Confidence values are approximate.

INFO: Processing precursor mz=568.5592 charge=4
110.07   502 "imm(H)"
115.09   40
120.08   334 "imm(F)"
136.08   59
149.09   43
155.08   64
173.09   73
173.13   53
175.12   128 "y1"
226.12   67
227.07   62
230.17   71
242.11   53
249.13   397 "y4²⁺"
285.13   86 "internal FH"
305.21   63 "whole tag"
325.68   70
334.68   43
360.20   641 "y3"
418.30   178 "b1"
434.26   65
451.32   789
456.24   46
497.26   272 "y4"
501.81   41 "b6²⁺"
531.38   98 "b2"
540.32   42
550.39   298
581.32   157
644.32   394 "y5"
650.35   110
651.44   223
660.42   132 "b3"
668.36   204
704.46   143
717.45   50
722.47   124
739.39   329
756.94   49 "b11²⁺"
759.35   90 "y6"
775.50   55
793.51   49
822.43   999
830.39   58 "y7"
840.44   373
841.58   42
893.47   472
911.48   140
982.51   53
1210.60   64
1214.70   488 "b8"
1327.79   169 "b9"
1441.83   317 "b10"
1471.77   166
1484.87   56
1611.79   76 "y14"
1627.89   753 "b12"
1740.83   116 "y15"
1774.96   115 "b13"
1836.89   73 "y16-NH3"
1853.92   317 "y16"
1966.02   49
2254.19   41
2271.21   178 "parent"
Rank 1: [TMTpro]-IIEVSRPDLNADFHGQR
Probability correct: 99%
Chemical formula: C93[13C]7H160N28[15N]2O30; Intensity explained: 51%; Backbone bonds with an ion: 12 of 16; Residues whose order the peaks leave open: V4-R6, P7-D8, G15-Q16

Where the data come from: Cleavage enzyme: trypsin. The experiment used Orbitrap Exploris 480 as its mass spectrometer. The peak lists were processed by MaxQuant, which moves fragments of known charge to their 1+ m/z.